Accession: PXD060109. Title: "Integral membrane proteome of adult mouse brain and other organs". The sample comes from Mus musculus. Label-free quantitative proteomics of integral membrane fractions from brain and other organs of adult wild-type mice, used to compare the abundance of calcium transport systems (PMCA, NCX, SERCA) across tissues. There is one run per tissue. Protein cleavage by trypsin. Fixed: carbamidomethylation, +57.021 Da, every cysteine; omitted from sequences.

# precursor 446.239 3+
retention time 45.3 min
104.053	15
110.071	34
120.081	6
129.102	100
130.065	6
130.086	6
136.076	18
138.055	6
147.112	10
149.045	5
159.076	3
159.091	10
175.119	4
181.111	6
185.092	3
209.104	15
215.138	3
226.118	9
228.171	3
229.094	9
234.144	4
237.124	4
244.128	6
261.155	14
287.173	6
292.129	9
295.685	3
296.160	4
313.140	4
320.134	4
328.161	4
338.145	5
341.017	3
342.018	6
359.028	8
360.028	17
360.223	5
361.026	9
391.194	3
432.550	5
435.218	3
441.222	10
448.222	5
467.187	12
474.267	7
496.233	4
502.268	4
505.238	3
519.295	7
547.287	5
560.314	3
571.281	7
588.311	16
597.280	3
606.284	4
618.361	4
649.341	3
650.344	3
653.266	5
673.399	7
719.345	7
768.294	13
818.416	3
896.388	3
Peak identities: immonium M (104.05), y1-H2O (129.10), y1-NH3 (130.09), immonium Y (136.08), y1 (147.11), b2 (228.17), y2-NH3 (244.13), y2 (261.16), internal NNV (328.16), y3 (360.22), internal YQV (391.19), y4 (474.27), b4-NH3 (502.27), b4 (519.30), y5-NH3 (571.28), y5 (588.31), b5 (618.36), y6 (719.35), y7 (818.42)
First choice: VKYQVMNNVNK 0.99
Matched intensity: 45%; Bonds covered: 8 of 10; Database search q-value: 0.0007; From protein: Anoctamin-6 (Ano6, Q6P9J9); Protein positions: 220-230; Taxon: Mus musculus; Residues the ladder does not order: V1-K2, Y3-Q4